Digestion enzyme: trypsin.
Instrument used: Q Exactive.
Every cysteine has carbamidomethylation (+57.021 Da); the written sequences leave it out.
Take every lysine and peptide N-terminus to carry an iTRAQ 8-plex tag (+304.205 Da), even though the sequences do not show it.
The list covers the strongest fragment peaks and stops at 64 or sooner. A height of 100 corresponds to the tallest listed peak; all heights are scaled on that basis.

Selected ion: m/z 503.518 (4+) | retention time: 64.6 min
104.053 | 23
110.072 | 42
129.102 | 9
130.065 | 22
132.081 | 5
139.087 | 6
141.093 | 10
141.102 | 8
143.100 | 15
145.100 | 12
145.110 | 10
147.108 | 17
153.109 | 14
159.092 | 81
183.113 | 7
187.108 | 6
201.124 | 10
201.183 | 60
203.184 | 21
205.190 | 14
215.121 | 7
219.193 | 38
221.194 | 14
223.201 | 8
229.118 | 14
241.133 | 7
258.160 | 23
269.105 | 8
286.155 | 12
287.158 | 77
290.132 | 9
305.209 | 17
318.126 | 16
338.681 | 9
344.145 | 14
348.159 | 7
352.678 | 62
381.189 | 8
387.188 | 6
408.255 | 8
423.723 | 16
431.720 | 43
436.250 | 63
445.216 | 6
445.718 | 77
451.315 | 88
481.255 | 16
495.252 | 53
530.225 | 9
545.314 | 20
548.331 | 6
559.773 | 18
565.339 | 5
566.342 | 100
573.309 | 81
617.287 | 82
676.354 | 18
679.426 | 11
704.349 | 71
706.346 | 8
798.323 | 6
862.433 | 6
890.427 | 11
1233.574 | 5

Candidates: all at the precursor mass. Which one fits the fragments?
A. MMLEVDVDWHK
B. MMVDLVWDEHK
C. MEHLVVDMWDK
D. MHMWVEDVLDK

D
b and y ions matched: 2 for A, 2 for B, 3 for C and 14 for D.

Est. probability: 0.99
Assignments: 104.053 [M immonium], 110.072 [H immonium], 159.092 [W immonium], 201.124 [int. VE-CO], 229.118 [int. VE], 258.160 [int. WV-CO], 269.105 [int. HM], 286.155 [int. WV], 287.158 [b_2^2], 290.132 [int. MW-CO], 305.209 [intact tag], 318.126 [int. MW], 344.145 [int. VED], 352.678 [b_3^2], 408.255 [a_1], 436.250 [b_1], 445.718 [b_4^2], 451.315 [y_1], 495.252 [b_5^2], 530.225 [int. WVED], 545.314 [a_2], 548.331 [y_2-H2O], 559.773 [b_6^2], 566.342 [y_2], 573.309 [b_2], 617.287 [b_7^2], 676.354 [a_3], 679.426 [y_3], 704.349 [b_3], 862.433 [a_4], 890.427 [b_4], 1233.574 [b_7]